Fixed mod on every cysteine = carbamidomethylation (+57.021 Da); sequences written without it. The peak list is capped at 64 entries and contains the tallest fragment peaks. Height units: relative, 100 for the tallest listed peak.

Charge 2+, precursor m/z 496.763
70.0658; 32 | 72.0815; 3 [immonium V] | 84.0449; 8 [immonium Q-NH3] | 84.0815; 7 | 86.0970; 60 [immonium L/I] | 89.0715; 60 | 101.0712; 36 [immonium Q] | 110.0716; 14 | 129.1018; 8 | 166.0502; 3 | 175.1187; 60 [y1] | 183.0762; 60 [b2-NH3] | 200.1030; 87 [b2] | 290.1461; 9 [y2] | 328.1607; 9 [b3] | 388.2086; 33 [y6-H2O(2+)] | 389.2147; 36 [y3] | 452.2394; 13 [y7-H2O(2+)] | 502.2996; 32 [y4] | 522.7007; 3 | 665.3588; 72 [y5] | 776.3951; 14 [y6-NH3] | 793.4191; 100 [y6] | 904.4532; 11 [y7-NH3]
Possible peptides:
1) AQQYIVDR (prob. 99%)
Explained intensity: 83%; Bonds covered: 6 of 7; Protein match: DNA-directed RNA polymerase subunit beta (rpoB, Q88QP2); Location: 1031-1038; Neutral mass: 991.511 Da; Residues the ladder does not order: A1-Q2

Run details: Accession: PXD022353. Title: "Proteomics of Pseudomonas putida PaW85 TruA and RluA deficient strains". Sample: Pseudomonas putida KT2440. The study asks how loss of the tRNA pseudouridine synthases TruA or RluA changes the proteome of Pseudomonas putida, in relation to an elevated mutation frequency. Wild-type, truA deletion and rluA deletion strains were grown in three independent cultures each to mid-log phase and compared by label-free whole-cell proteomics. Protein digestion was performed with trypsin. MS/MS acquired on LTQ Orbitrap XL.